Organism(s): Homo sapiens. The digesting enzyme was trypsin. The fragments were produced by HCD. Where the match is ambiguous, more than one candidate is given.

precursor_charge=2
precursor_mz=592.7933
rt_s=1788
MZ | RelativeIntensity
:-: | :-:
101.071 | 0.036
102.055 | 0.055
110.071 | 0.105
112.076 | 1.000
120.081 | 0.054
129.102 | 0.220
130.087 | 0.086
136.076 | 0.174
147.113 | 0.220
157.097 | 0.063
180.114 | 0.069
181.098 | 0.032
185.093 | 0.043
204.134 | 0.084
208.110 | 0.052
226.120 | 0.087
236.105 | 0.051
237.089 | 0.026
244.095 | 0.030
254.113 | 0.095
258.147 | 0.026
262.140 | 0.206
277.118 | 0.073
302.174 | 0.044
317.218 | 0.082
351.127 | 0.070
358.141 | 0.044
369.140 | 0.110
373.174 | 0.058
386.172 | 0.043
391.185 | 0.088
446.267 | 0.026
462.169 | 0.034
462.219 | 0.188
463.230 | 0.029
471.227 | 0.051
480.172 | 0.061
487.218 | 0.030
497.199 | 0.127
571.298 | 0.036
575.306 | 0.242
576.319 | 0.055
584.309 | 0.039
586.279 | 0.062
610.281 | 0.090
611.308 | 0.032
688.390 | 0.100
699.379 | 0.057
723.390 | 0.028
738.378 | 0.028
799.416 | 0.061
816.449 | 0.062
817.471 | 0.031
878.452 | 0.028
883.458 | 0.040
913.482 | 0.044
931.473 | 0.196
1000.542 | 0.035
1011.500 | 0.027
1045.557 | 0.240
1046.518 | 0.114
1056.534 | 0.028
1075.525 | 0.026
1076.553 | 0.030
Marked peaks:
ion	m/z
y1 +K	147.113
y2 +D	262.140
y3 +E	391.185
y4 +A	462.219
y5 +L	575.306
y6 +I	688.390
y7 +Q	816.449
y8 +D	931.473
b2 +[+42.0106]-PN	254.113
b3 +D	369.140
b4 +Q	497.199
b5 +I	610.281
y1-H2O	129.102
y1-NH3	130.087
y3-H2O	373.174
y7-NH3	799.416
b2-H2O	236.105
b2-NH3	237.089
b3-H2O	351.127
b4-NH3	480.172
a1	112.076
a2	226.120
int. DQ	244.095
Q immonium	101.071
E immonium	102.055
Peptide matches:
* [+42.0106]-PNDQILAEDK: confident
Mods: acetylation on the N-terminus | Formula: C50H81N13O20 | Monoisotopic mass: 1183.5721 Da | Intensity explained: 62% | Backbone bonds with an ion: 8 of 9 | From protein: Adenosine kinase (ADK, P55263) | Taxon: Homo sapiens | Observed mass: 1183.572 Da